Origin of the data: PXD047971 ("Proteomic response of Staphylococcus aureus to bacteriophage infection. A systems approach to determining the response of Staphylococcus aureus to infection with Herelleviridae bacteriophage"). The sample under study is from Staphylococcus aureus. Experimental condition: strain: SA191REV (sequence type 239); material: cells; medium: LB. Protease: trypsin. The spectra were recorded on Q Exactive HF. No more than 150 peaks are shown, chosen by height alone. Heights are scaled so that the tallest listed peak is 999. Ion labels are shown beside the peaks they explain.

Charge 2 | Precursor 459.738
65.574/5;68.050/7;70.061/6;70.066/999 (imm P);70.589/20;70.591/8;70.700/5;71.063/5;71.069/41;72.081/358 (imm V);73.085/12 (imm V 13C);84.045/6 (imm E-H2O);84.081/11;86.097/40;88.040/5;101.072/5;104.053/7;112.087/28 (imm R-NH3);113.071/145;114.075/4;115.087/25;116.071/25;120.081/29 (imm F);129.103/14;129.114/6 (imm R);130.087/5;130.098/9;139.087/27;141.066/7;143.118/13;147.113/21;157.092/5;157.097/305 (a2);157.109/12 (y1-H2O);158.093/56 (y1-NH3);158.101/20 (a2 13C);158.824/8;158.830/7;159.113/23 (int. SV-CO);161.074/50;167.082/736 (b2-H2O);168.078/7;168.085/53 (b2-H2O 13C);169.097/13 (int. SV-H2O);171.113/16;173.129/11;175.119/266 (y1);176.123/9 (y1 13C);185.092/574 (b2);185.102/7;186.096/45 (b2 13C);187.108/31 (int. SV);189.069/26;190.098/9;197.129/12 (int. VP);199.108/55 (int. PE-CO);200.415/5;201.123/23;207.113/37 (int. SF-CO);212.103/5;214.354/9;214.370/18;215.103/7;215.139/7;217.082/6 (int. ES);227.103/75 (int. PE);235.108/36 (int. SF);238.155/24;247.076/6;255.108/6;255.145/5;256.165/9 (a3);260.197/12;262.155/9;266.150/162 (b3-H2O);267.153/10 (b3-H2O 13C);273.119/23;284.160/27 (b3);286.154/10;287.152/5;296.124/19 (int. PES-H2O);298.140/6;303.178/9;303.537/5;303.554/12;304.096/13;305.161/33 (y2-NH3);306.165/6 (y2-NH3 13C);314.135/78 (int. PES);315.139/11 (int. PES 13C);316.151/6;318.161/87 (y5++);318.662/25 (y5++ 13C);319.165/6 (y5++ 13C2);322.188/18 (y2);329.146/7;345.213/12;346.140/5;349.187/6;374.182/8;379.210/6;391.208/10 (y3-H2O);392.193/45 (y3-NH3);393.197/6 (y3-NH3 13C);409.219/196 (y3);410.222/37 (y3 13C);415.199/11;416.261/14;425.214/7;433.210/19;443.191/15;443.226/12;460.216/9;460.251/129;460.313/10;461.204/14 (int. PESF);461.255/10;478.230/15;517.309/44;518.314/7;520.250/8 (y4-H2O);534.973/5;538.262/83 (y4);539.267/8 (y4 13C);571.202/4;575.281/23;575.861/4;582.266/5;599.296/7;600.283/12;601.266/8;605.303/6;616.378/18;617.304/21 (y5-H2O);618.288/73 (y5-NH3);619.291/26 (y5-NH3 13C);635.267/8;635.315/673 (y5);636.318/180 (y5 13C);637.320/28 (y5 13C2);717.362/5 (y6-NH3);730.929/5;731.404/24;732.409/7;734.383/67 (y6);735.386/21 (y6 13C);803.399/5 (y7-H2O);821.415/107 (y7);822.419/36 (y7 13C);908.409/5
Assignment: PSVPESFR
P(correct): 0.99
Chemical formula: C41H63N11O13 | Calculated mass: 917.4607 Da | Matched intensity: 82% | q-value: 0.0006 | Organism: Staphylococcus aureus | Observed mass: 917.461 Da